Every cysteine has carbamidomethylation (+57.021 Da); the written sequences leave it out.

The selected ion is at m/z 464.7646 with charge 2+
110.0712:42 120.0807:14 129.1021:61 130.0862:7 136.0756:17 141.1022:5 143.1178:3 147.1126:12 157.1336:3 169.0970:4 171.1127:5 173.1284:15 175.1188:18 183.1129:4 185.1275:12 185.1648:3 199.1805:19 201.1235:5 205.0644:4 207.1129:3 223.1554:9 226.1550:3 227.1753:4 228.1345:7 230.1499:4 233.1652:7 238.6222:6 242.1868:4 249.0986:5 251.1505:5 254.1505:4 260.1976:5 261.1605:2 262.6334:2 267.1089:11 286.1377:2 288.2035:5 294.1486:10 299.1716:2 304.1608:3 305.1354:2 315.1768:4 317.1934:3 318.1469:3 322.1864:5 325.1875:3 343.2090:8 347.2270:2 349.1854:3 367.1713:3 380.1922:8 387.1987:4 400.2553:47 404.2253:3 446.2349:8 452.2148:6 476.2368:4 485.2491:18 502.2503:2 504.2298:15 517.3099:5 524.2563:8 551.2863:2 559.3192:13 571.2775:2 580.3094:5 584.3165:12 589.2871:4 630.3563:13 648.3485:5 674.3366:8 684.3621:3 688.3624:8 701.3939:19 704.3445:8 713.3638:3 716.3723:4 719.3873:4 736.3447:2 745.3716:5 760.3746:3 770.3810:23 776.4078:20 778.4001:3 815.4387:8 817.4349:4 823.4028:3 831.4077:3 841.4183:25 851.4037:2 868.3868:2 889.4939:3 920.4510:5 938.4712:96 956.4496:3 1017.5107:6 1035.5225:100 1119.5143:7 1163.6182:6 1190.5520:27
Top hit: LNAAIEAAR
Confidence in the match: very likely, 90%
Calculated monoisotopic mass: 927.5138 Da
Mass error: +0.9 ppm
Matched intensity: 10%
Cleavages seen: 7 of 8
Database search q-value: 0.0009
Termini: one end was not made by the enzyme
Residues whose order the peaks leave open: none
Fragment matches:
| m/z | ion |
|---|---|
| 175.12 | y1 |
| 228.13 | b2 |
| 299.17 | b3 |
| 317.19 | y3 |
| 446.23 | y4 |
| 559.32 | y5 |
| 630.36 | y6 |
| 684.36 | y7-NH3 |
| 701.39 | y7 |
| 815.44 | y8 |

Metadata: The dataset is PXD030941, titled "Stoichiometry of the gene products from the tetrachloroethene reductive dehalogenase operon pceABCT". The digest was prepared with trypsin. Analysis was carried out on Orbitrap Exploris 480.